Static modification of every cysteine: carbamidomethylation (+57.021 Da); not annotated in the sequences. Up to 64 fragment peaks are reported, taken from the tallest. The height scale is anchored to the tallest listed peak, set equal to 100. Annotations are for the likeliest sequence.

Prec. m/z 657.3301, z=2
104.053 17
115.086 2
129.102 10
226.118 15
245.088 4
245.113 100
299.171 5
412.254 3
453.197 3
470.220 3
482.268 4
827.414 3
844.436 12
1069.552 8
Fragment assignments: 245.113 y(2), 104.053 imm. M, 226.118 int QP, 844.436 b(8), 1069.552 b(10), 482.268 int KQPQ, 453.197 y(4)-NH3, 827.414 b(8)-NH3, 470.220 y(4)
Ranked matches:
* AGMTNLKQPQPE | weak, 60%
Observed mass: 1312.646 Da

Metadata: Sample organism: Caenorhabditis elegans. Young adult worms sonicated in PTS buffer; biotinylated proteins enriched on streptavidin agarose; reduced, alkylated, trypsin digested, detergent removed, C18 desalted. Conditions of this sample: material: whole animals, neuronal proteins labelled by TurboID; genotype: pkc-1(nj3) loss of function; pan-neuronal TurboID; time: young adult; extract: streptavidin-enriched proteins, total peptides. The enzyme used for digestion was trypsin. MS2 spectra: HCD, acquired on Q Exactive HF.